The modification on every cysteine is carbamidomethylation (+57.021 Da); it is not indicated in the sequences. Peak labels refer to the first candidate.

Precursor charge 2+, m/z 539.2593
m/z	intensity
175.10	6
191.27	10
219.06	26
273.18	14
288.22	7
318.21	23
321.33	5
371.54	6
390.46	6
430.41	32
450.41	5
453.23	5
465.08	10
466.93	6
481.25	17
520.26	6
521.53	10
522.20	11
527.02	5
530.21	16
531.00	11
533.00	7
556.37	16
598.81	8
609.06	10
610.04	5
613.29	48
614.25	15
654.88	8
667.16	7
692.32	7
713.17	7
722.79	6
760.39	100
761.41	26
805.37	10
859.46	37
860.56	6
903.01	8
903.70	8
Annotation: 175.10 (y1), 288.22 (y2), 556.37 (y4), 613.29 (y5), 760.39 (y6), 859.46 (y7), 430.41 (y7++), 219.06 (b2), 318.21 (b3), 465.08 (b4), 522.20 (b5), 692.32 (b7-H3PO4), 805.37 (b8-H3PO4), 191.27 (a2), 530.21 (p-H2O++), 614.25 (y5 isotope), 860.56 (y7 isotope)
Interpretation: AFVFGST[Phospho]IR
ID confidence: toss-up, 50%
Other contenders: AFVFGS[Phospho]TIR (toss-up, 45%)
The site of the modification is ambiguous.
Neutral mass: 1076.504 Da

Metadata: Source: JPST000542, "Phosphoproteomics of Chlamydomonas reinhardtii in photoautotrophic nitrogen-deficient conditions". Sample conditions: organism: Chlamydomonas reinhardtii; material: cells; genotype: wild type; medium: photoautotrophic, nitrogen-deficient, air with 5% CO2. Digestion of the proteins employed trypsin. Instrument = LTQ Orbitrap. Fragment m/z values are accurate only to about 0.5.